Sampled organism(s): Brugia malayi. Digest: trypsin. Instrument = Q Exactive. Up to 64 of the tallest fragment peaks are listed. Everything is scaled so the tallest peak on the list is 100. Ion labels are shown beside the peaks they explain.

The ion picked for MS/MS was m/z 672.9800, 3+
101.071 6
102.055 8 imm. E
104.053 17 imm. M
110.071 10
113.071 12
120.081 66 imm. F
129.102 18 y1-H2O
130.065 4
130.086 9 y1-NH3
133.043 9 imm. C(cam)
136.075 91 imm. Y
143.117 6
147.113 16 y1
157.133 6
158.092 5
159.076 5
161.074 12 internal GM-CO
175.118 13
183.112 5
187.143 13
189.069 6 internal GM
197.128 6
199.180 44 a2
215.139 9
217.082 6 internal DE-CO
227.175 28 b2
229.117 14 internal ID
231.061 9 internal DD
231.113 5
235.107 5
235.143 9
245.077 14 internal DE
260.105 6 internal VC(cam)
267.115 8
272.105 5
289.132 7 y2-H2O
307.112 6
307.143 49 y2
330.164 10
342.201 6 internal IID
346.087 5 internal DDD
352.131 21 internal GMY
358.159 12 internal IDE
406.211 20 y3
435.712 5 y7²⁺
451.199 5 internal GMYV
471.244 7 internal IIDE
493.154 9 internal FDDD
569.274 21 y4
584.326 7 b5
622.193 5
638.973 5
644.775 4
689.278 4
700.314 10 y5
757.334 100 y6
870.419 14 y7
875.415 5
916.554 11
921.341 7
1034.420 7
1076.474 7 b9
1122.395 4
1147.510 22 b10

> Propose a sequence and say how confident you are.
- LIIDEFDDDAIGMYVC(cam)K (firm, 99%)

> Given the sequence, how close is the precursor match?
Theoretical m/z = 672.9813, thus error = -1.9 ppm.